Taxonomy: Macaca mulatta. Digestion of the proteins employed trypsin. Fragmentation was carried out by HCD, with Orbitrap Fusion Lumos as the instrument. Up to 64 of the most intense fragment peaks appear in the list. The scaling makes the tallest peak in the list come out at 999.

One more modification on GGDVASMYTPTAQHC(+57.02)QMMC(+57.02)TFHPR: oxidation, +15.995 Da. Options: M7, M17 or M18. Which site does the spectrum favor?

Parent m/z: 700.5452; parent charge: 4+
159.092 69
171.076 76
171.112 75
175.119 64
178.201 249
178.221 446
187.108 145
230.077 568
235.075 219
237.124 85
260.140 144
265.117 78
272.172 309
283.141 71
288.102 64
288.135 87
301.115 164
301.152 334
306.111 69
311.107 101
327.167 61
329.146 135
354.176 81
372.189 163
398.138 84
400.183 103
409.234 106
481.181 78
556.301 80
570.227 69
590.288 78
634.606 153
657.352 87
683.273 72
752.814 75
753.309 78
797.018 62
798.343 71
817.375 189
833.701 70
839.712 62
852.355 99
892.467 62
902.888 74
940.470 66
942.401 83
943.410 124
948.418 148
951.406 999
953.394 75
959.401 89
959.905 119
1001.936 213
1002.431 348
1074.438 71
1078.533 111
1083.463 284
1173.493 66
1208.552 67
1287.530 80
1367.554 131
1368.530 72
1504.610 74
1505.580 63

M7 fits y15^2 at 951.406, y16^2 at 1001.936 and y17^2 at 1083.463; the alternative, M17, fails to. The ions y15^2 at 951.406, y16^2 at 1001.936 and y17^2 at 1083.463 fit M7 and not M18. M7 is the modified position, so the peptide reads GGDVASM(+15.99)YTPTAQHC(+57.02)QMMC(+57.02)TFHPR.

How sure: 99%
Annotated peaks: {"951.406": "y15^2", "230.077": "b3", "1002.431": "y16^2 isotope", "301.152": "a4", "272.172": "y2", "1083.463": "y17^2", "235.075": "internal SM(+15.99)", "1001.936": "y16^2", "817.375": "y6", "372.189": "a5", "634.606": "y15^3", "948.418": "y7", "329.146": "b4", "1367.554": "y10", "409.234": "y3", "400.183": "b5", "311.107": "internal M(+15.99)Y", "852.355": "y13^2", "657.352": "y5", "237.124": "internal YT-CO", "398.138": "internal SM(+15.99)Y", "942.401": "y15-H2O^2", "556.301": "y4", "753.309": "y11^2 isotope", "265.117": "internal YT", "752.814": "y11^2", "171.112": "internal VA", "902.888": "y14^2", "1504.610": "y11", "306.111": "internal ASM(+15.99)", "175.119": "y1", "288.102": "internal ASM(+15.99)-H2O"}